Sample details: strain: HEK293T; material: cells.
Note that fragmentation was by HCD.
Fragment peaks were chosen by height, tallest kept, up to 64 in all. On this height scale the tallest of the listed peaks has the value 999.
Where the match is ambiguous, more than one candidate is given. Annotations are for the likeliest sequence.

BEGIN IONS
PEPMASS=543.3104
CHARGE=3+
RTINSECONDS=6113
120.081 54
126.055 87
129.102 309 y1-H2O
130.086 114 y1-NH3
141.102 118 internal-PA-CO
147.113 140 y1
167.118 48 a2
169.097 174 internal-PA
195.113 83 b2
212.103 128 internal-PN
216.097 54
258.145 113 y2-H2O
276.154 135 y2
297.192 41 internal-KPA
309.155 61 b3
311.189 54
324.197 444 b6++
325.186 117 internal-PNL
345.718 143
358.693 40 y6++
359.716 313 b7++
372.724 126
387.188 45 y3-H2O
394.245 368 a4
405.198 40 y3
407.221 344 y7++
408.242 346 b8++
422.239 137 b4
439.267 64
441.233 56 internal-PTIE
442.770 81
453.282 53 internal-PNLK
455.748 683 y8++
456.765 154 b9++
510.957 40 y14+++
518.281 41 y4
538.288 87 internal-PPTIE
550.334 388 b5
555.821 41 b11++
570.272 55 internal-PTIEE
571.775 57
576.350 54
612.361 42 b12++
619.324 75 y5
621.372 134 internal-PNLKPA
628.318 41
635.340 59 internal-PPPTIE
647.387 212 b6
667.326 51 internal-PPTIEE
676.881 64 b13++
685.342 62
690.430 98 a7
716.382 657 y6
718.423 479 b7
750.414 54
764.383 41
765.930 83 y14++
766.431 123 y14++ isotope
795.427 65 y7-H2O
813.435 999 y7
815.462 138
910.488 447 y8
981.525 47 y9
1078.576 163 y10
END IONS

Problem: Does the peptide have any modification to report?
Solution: No, nothing to report.

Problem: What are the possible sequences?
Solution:
* PPNLKPAPPPTIEEK [0.99]